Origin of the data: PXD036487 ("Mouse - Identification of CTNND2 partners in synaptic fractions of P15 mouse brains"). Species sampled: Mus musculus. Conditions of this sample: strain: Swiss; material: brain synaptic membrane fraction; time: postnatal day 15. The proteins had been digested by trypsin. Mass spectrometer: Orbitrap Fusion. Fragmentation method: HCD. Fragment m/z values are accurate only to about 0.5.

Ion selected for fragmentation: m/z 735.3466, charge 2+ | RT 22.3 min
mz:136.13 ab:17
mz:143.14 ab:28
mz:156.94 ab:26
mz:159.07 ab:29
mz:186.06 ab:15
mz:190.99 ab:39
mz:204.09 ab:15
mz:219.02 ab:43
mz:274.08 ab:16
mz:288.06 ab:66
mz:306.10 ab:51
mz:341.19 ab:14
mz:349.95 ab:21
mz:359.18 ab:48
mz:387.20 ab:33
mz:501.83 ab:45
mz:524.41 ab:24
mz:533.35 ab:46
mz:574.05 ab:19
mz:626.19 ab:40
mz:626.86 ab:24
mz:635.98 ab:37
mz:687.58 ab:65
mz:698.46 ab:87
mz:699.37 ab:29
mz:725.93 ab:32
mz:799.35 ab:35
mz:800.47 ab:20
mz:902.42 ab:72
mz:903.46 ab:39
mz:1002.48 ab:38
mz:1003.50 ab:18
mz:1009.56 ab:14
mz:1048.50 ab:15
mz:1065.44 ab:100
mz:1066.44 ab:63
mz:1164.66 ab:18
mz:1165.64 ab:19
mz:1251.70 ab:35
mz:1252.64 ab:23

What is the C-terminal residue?
R = arginine.

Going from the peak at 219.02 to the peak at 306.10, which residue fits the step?
The peaks are 87.08 apart, matching serine (S) with residue mass 87.03.

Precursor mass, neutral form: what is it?
First m/z − 1.00728, then × 2: 1468.679 Da.

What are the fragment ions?
136.13 = imm Y; 190.99 = a2; 219.02 = b2; 288.06 = b3-H2O; 306.10 = b3; 341.19 = y3-H2O; 349.95 = y6^2; 359.18 = y3; 387.20 = b4-H2O; 524.41 = y9-H2O^2; 533.35 = y9^2; 626.19 = y11^2; 698.46 = y6; 699.37 = y6 13C; 799.35 = y7; 800.47 = y7 13C; 902.42 = y8; 903.46 = y8 13C; 1048.50 = y9-NH3; 1065.44 = y9; 1066.44 = y9 13C; 1164.66 = y10; 1251.70 = y11; 1252.64 = y11 13C

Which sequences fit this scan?
SMSVYCTPNKPSR (99%)